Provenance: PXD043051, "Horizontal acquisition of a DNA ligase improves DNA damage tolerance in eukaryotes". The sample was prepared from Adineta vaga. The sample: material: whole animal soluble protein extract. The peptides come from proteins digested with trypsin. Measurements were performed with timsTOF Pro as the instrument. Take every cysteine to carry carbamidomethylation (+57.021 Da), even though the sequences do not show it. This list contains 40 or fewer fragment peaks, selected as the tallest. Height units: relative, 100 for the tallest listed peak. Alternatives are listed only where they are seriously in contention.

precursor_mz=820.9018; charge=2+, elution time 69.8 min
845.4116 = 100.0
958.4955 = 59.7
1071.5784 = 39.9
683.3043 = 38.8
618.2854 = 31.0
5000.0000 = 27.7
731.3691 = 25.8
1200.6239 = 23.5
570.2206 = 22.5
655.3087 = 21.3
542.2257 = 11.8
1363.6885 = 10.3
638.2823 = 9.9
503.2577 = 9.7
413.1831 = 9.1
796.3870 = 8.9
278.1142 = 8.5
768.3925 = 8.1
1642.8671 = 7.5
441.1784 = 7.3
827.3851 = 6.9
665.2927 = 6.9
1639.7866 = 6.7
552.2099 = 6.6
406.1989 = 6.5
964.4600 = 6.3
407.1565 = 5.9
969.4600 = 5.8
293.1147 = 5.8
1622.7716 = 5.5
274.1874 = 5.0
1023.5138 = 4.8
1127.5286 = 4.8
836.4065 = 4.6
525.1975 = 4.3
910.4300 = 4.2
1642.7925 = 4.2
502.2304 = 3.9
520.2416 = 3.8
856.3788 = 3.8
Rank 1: GGYYELINIDNDVR
Probability: 0.99
Chemical formula: C72H109N19O25
Calculated monoisotopic mass: 1639.7842 Da
Explained intensity: 81%
Order taken from the database: G1-Y3, N11-D12, V13-R14
Fragment annotation:
m/z 274.1874: y2+
m/z 278.1142: b3+
m/z 293.1147: internal YE
m/z 406.1989: internal YEL
m/z 413.1831: a4+
m/z 441.1784: b4+
m/z 503.2577: y4+
m/z 542.2257: a5+
m/z 552.2099: b5-H2O+
m/z 570.2206: b5+
m/z 618.2854: y5+
m/z 655.3087: a6+
m/z 665.2927: b6-H2O+
m/z 683.3043: b6+
m/z 731.3691: y6+
m/z 768.3925: a7+
m/z 796.3870: b7+
m/z 845.4116: y7+
m/z 910.4300: b8+
m/z 958.4955: y8+
m/z 1023.5138: b9+
m/z 1071.5784: y9+
m/z 1200.6239: y10+
m/z 1363.6885: y11+